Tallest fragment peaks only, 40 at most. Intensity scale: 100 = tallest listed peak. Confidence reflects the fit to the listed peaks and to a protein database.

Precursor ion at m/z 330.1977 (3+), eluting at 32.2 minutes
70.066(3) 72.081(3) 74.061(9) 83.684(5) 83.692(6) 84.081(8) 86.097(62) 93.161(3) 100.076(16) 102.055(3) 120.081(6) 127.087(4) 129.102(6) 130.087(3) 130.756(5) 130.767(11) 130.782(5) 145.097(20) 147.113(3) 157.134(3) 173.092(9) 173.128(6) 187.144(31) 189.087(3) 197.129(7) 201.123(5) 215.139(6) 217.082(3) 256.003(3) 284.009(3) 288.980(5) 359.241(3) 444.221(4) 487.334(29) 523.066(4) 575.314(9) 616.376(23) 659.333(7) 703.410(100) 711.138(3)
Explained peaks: y1 +K at 147.11; y1^2 at 74.06; y4 +ARL at 487.33; y5 +E at 616.38; y6 +S at 703.41; b2 +AT at 173.09; y1-H2O at 129.10; y1-NH3 at 130.09; a2 at 145.10; internal LS-CO at 173.13; internal TL-CO at 187.14; internal SE-CO at 189.09; internal TL-H2O at 197.13; internal LS at 201.12; internal TL at 215.14; internal SE at 217.08; internal SEAR at 444.22; Imm-K-NH3 at 84.08; Imm-L/I at 86.10; Imm-E at 102.06
Match: ATLSEARLK [near certain, 99%]
Mods: none
Share of listed intensity explained: 76%
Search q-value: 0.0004
From protein: C-Maf-inducing protein (CMIP, Q8IY22)
Location: 385-393
Organism: Homo sapiens
Neutral mass: 987.571 Da

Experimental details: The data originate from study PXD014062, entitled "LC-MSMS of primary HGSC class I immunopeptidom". Sampled organism(s): Homo sapiens. Sample details: material: ovarian tumor tissue; clinical group: high-grade serous ovarian carcinoma; extract: MHC class I immunoprecipitated peptides (W6/32). Sample preparation did not include digestion with a protease. The data come from Q Exactive HF.